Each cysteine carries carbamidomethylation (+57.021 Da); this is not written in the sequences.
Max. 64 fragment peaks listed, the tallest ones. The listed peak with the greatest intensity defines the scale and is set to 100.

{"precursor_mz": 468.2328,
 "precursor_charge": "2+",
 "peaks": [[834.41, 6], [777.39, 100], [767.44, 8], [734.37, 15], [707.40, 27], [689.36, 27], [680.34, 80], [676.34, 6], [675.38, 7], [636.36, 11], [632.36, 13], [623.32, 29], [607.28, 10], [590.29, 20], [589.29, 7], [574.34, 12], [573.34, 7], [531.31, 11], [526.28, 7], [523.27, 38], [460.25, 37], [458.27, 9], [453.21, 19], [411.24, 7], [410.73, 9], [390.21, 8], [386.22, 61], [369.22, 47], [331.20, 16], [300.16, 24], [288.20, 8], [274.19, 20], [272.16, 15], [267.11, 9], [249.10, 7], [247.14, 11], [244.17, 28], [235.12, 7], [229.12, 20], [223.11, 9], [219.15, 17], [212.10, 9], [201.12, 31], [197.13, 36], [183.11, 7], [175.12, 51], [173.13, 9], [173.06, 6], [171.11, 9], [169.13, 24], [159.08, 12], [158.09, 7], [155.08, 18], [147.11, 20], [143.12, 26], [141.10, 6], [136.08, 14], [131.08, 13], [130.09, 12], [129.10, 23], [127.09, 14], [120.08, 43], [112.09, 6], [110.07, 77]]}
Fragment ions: Imm-R-NH3 112.09, a2 131.08, Imm-Y 136.08, y1-NH3 158.09, b2 159.08, y1 175.12, internal GPG 212.10, y3 453.21, y5 623.32, y6 680.34, y7 777.39, y8 834.41
Best candidate: TGPGGIYDR [99%]
Elemental formula: C40H62N12O14; Precursor mass error: +0.2 ppm; Share of listed intensity explained: 27%; Cleavages seen: 6 of 8; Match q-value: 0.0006; Neutral mass: 934.451 Da; Order not shown by the fragments: G5-I6, Y7-D8

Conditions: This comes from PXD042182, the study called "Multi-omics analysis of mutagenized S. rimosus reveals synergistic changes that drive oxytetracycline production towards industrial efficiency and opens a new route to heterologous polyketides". This one is from Streptomyces rimosus subsp. rimosus. Conditions of this sample: material: cells. Enzymatic digestion was performed using trypsin. The instrument used was Q Exactive HF. The software merged each recognised isotope cluster into one peak at charge 1.